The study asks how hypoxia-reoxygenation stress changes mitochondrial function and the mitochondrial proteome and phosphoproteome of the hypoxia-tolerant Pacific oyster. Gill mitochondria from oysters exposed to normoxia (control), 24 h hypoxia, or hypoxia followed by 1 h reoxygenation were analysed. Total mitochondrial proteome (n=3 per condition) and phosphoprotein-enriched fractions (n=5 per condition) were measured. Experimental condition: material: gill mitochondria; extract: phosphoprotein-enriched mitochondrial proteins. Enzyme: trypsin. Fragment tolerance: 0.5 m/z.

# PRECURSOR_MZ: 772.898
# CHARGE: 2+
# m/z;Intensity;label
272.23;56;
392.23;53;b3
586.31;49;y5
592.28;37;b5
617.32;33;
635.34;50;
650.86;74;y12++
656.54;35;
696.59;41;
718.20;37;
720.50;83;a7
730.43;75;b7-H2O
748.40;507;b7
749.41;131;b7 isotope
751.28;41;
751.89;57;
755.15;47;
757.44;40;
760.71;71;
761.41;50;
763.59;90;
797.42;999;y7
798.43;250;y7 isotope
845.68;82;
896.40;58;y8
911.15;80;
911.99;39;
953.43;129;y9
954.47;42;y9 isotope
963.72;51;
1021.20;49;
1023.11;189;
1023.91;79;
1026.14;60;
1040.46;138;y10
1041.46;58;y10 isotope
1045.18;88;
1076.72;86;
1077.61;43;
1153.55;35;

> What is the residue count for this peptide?
Its length is 14 residues.

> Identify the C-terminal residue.
R = arginine.

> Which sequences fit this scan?
MIFISGVPNPNAER
Certainty: 99%

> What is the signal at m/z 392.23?
The ion b3 gives the peak at m/z 392.23; it corresponds to the first 3 residues (MIF), charge 1+.

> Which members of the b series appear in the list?
b3, b5 and b7.